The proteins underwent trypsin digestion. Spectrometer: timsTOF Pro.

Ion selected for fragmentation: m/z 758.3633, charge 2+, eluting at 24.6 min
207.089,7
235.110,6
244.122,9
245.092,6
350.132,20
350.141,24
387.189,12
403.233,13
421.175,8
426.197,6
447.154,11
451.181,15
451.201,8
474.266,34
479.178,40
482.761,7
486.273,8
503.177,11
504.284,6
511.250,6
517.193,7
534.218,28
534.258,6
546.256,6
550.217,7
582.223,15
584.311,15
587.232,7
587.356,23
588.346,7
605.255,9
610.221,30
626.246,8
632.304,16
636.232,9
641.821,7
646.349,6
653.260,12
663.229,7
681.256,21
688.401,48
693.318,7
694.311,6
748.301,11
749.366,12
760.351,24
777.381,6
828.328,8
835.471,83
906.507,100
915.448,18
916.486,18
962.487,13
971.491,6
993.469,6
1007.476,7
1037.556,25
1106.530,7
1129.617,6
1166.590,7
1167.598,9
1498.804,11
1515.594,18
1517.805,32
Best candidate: YADEMAFTLAAANK
Match confidence: 0.99
Not ruled out: none in contention
PTMs: none; Monoisotopic mass: 1514.7075 Da; Precursor mass error: +3.0 ppm; Share of listed intensity explained: 56%; Bonds covered: 9 of 13; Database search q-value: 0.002; Precursor neutral mass: 1514.712 Da; Peptide ends: one end was not made by the enzyme
Interpreted peaks: b2+ 235.110, b3+ 350.132, y4+ 403.233, internal ADEM 447.154, a4+ 451.181, internal MAFT 451.201, y5+ 474.266, b4+ 479.178, a5+ 582.223, y6+ 587.356, b5+ 610.221, y12-H2O++ 632.304, a6+ 653.260, b6+ 681.256, y7+ 688.401, p-H2O++ 749.366, b7+ 828.328, y8+ 835.471, y9+ 906.507, y10+ 1037.556, y11+ 1166.590, y11+ iso1 1167.598